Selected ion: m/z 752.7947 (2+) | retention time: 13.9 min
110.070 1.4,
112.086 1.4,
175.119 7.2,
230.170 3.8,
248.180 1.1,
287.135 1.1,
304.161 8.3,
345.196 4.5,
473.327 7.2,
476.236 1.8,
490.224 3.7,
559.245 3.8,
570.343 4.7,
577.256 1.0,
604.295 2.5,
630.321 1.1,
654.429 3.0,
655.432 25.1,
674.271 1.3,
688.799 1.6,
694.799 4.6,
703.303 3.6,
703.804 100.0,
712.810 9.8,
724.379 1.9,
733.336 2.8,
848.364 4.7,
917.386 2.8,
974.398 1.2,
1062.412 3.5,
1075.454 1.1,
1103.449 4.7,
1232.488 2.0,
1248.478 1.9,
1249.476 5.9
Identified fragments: [(112.086, "Imm-R-NH3"), (175.119, "y1"), (230.170, "cleaved tag"), (287.135, "y2-NH3"), (304.161, "y2"), (345.196, "b1"), (476.236, "b2"), (490.224, "y4"), (559.245, "y5-H3PO4"), (604.295, "b3"), (674.271, "y6-H3PO4"), (703.804, "precursor-H3PO4^2+"), (733.336, "b4"), (848.364, "b5"), (917.386, "b6-H3PO4"), (974.398, "b7-H3PO4"), (1062.412, "y9-H3PO4"), (1103.449, "b8-H3PO4"), (1232.488, "b9-H3PO4")]
Best hit: (tmt)-DMQEDS(ph)GEER
Chance of being right: 99%
Molecular formula: C52[13C]4H91N15[15N]O28PS
Error: -0.2 ppm
Explained intensity: 68%
Bonds covered: 8 of 9
Protein: RNA polymerase II-associated factor 1 homolog (paf1, Q4U0S5)
Position in protein: 388-397
Taxon: Danio rerio

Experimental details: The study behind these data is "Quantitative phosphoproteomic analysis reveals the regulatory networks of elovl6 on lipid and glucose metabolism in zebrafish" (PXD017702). Sampled organism(s): Danio rerio. Sample details: material: liver; extract: IMAC phosphopeptide enrichment; tmt mix: wild type and elovl6 knockout livers. Peptides were generated by digestion with trypsin. Fragment spectra were generated by HCD and measured on Q Exactive Plus.